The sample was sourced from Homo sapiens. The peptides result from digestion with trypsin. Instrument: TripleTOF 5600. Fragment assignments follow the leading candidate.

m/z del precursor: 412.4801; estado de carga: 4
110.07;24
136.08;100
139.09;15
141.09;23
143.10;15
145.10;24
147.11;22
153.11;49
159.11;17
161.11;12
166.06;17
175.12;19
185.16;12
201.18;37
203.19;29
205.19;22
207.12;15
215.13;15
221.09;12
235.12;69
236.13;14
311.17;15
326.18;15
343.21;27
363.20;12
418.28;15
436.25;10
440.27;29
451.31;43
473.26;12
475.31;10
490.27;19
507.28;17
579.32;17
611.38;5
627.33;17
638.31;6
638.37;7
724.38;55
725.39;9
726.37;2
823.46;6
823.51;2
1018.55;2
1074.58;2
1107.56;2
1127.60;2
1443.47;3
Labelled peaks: y1 +R at 175.12, y3 +PA at 343.21, y4 +F at 490.27, y5 +H at 627.33, y6 +P at 724.38, y7 +V at 823.46, b8^2 at 579.32, y3-NH3 at 326.18, y4-NH3 at 473.26, b2-H2O at 507.28, H immonium at 110.07, Y immonium at 136.08
Top hit: [+304.2054]-YGGELVPHFPAR
Confidence: 99%
Not ruled out: n/a
Mods: an iTRAQ 8-plex tag on the N-terminus | Elemental formula: C70[13C]7H115N20[15N]O19 | Precursor error: +1.8 ppm | Intensity explained: 36% | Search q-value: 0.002 | From protein: Filamin-B (FLNB, O75369) | Location: 1208-1219 | Precursor neutral mass: 1645.891 Da | Order taken from the database: Y1-L5, P10-A11